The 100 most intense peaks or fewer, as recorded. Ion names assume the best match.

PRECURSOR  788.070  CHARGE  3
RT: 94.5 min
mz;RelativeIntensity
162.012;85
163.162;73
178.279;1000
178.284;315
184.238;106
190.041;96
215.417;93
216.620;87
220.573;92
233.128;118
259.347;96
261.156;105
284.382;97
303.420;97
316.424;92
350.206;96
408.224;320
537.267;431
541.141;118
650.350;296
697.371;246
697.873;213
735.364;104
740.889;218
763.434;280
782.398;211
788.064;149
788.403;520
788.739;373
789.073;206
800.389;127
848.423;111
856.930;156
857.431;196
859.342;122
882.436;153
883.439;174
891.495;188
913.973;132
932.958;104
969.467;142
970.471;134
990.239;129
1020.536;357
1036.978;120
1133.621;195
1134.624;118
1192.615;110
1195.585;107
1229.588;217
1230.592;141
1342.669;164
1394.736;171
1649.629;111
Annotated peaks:
m/z 261.156: y2+ +NK
m/z 408.224: y3+ +F
m/z 537.267: y4+ +E
m/z 650.350: y5+ +I
m/z 763.434: y6+ +L
m/z 891.495: y7+ +Q
m/z 1020.536: y8+ +E
m/z 1133.621: y9+ +L
m/z 697.371: y11++ +PY
m/z 740.889: y12++ +S
m/z 735.364: b7+
m/z 882.436: b8+ +F
m/z 969.467: b9+ +S
m/z 1229.588: b11+ +PY
m/z 1342.669: b12+ +L
m/z 800.389: b14++ +EQ
m/z 856.930: b15++ +L
m/z 848.423: b15-NH3++
m/z 782.398: precursor-NH3+++
m/z 697.873: y11++ 13C
m/z 857.431: b15++ 13C
m/z 970.471: b9+ 13C
m/z 1134.624: y9+ 13C
m/z 1230.592: b11+ 13C
Candidate peptides:
#1 GKSDFSLFSPYLEQLIEFNK	99%
Modifications: none
Calculated mass: 2361.1893 Da
Share of listed intensity explained: 48%
Bonds covered: 11 of 19
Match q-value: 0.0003
Protein's organism: Bacillus subtilis

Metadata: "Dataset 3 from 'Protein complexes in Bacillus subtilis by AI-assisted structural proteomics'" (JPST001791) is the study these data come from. Biological source: Bacillus subtilis subsp. subtilis str. 168. The sample: strain: 168; material: cells, soluble proteome; treatment: in-cell crosslinking with DSSO; extract: crosslinked peptides enriched by cation exchange and size exclusion chromatography. The proteins were cleaved with trypsin. The instrument in this experiment was Orbitrap Fusion Lumos.